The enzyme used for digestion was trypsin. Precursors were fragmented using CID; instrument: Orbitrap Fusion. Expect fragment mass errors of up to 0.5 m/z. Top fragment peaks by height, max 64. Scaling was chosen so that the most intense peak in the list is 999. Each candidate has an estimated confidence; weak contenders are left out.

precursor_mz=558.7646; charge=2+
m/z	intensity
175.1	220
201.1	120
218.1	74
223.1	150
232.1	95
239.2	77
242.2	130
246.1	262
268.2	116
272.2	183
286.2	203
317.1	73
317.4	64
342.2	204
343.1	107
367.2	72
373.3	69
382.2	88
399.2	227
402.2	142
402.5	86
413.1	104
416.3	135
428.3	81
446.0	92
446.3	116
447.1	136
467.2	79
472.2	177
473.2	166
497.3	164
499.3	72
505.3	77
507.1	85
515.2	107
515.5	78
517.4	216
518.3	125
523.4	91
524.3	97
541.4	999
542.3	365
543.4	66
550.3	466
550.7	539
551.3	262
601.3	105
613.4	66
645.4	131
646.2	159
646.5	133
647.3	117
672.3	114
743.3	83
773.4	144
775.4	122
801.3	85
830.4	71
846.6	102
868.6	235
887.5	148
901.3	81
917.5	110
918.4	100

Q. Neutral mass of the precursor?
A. Neutral mass = 2 × (m/z − 1.00728) = 1115.515 Da.

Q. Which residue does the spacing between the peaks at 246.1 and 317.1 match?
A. The observed gap, 71.0, agrees with the residue mass of alanine (A), 71.0.

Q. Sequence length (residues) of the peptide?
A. 12 residues in total.

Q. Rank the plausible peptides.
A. AEAAEGAAEAAR
Confidence in the match: 99%

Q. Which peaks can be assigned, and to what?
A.
m/z 175.1: y1
m/z 246.1: y2
m/z 317.1: y3
m/z 446.3: y4
m/z 517.4: y5
m/z 645.4: y7
m/z 523.4: y11²⁺
m/z 201.1: b2
m/z 272.2: b3
m/z 472.2: b5
m/z 428.3: y4-H2O
m/z 499.3: y5-H2O
m/z 550.3: p-H2O²⁺
m/z 550.7: p-NH3²⁺

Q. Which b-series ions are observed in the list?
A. b2, b3 and b5.

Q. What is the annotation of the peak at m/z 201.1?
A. m/z 201.1: b2, the first 2 residues (AE), charge 1+.

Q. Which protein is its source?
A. GB1/RHD3-type G domain-containing protein (AB1Y20_005195, A0AB34J3G4), residues 548 to 559.